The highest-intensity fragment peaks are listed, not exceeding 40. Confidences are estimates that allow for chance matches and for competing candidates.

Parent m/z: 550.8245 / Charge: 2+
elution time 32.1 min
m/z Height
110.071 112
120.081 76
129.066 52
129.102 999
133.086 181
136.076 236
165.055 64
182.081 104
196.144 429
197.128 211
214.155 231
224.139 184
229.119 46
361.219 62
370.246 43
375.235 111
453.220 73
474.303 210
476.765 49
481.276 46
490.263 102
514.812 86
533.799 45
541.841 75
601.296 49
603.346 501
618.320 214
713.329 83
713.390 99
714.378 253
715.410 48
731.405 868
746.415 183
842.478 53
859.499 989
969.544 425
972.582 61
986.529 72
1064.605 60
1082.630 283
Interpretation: QLKQEVSRL
Posterior probability: 0.99
Formula: C47H85N15O15 | Precursor error: -0.5 ppm | Intensity explained: 52% | Cleavages seen: 7 of 8 | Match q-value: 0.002 | Protein's organism: Homo sapiens | Order not shown by the fragments: S7-R8
Peak labels:
  214.155 a2
  224.139 b2-18
  229.119 internal-EV
  370.246 b3
  375.235 y3
  474.303 y4
  476.765 b8-17^2+
  481.276 b4-17
  603.346 y5
  713.390 y6-18
  714.378 y6-17
  731.405 y6
  842.478 y7-17
  859.499 y7
  969.544 b8
  972.582 y8

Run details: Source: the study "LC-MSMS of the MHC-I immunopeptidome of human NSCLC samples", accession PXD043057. The material is from Homo sapiens. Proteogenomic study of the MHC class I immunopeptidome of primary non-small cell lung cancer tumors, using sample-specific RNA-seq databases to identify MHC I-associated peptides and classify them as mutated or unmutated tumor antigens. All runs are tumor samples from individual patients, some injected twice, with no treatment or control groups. Sample conditions: material: lung tumor tissue; clinical group: non-small cell lung carcinoma; extract: MHC class I immunoprecipitation (W6/32), eluted peptides. The peptides were measured without protease digestion. The mass spectrometer was orbitrap.